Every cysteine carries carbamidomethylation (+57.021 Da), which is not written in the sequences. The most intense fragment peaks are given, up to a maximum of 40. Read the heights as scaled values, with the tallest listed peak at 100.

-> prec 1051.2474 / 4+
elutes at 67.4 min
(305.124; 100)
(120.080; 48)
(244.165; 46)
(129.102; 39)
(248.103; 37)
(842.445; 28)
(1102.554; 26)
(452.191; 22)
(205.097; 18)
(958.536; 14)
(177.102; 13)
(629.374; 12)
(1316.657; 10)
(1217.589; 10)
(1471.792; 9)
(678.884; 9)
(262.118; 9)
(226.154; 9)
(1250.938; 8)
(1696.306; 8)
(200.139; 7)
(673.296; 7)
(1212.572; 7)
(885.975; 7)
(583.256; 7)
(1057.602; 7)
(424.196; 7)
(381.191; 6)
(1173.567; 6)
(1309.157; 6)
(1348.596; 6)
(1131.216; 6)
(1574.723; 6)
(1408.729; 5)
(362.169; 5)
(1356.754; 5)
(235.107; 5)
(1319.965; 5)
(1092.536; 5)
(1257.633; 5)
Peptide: (+43.01)-GFGFVDFNSEEDAKAAKEAMEDGEIDGNKVTLDWAKPK
Match confidence: very likely
Next best: n/a
PTMs: carbamylation on the N-terminus
Calculated monoisotopic mass: 4200.9586 Da
Precursor error: +0.4 ppm
Explained intensity: 74%
From protein: Nucleolin (NCL, P19338)
Fragment annotation: 120.080 [immonium F], 129.102 [y1-H2O], 177.102 [int. FG-CO], 200.139 [int. AK], 205.097 [int. FG], 226.154 [y2-H2O], 244.165 [y2], 248.103 [b2], 262.118 [int. FN], 305.124 [b3], 362.169 [int. FVD], 424.196 [a4], 452.191 [b4], 629.374 [y5], 678.884 [y12++], 885.975 [y16++], 958.536 [y8], 1057.602 [y9], 1092.536 [y30+++], 1173.567 [y21++], 1250.938 [y34+++], 1356.754 [y12], 1471.792 [y13]

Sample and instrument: The sample material stems from Homo sapiens. Sample details: clinical group: histologically normal; time: fetal; material: ovary; extract: basic reversed-phase peptide fractionation; method: basic reversed-phase fractionation, LTQ Orbitrap Elite; fraction: 21. Peptides were produced with trypsin as the protease. Dissociation method: HCD.